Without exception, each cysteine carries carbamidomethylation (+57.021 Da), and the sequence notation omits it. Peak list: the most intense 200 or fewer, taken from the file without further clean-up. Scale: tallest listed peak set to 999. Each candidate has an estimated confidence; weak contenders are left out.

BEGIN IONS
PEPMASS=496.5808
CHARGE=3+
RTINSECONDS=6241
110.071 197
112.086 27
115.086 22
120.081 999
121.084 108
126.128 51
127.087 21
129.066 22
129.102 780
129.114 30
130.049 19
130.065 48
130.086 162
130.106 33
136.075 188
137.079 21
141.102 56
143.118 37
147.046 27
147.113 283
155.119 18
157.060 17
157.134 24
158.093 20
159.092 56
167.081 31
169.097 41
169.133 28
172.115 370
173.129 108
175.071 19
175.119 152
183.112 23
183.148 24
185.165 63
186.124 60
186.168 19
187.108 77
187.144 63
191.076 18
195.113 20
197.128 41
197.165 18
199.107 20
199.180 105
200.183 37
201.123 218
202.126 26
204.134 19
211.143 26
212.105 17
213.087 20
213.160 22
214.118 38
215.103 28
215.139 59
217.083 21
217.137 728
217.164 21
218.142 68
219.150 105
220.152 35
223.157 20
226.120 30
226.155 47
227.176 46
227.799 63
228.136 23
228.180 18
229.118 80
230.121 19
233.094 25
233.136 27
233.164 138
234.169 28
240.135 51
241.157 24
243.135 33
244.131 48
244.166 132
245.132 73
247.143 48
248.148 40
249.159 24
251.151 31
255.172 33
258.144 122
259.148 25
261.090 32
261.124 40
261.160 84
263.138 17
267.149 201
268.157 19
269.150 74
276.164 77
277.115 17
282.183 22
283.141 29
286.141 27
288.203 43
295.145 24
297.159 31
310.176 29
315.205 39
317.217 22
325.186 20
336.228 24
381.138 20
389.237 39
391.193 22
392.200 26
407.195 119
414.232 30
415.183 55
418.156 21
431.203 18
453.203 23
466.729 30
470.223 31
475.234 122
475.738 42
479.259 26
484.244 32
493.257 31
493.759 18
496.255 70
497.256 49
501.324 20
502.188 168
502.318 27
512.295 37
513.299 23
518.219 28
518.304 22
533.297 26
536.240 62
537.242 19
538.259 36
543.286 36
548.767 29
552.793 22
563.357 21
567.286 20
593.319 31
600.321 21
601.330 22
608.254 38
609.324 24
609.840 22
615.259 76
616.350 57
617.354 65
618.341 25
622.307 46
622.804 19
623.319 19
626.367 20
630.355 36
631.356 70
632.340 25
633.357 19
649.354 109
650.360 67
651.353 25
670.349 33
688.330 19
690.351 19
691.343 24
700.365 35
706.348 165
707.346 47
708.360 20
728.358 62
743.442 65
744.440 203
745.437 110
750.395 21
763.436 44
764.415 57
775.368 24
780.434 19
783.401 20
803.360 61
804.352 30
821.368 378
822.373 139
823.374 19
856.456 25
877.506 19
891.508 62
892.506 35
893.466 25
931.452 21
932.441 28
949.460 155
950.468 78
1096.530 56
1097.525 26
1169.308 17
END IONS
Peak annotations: 120.081 is F immonium; 121.084 is F immonium M+1; 129.102 is y1-H2O; 130.065 is y2-NH3²⁺; 130.086 is y1-NH3; 147.113 is y1; 217.137 is a2; 218.142 is a2 M+1; 245.132 is b2; 258.144 is y2-H2O; 259.148 is y2-H2O M+1; 286.141 is int. DGL; 392.200 is b3; 407.195 is y3; 414.232 is int. KDGL; 415.183 is int. DGLE; 466.729 is y8-NH3²⁺; 475.234 is y8²⁺; 475.738 is y8²⁺ M+1; 518.219 is y4-H2O; 536.240 is y4; 537.242 is y4 M+1; 548.767 is y9²⁺; 622.307 is y10²⁺; 622.804 is y10²⁺ M+1; 649.354 is b5-H2O; 650.360 is b5-H2O M+1; 688.330 is y6-H2O; 706.348 is y6; 707.346 is y6 M+1; 803.360 is y7-H2O; 804.352 is y7-NH3; 821.368 is y7; 822.373 is y7 M+1; 823.374 is y7 M+2; 931.452 is y8-H2O; 932.441 is y8-NH3; 949.460 is y8; 950.468 is y8 M+1; 1096.530 is y9; 1097.525 is y9 M+1
Top hit: MIFFKDGLEMEK
Estimated probability: 99%
Modified residues: none; Elemental formula: C68H106N14O19S2; Share of listed intensity explained: 43%; Cleavages seen: 8 of 11; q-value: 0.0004; Protein match: Translationally-controlled tumor protein (Tpt1, P63028); Protein positions: 160-171; Observed mass: 1486.721 Da; Termini: one end was not made by the enzyme

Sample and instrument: Biological source: Mus musculus. Cleaved with trypsin. Peptides were fragmented with HCD and the spectra were recorded on Orbitrap Exploris 480.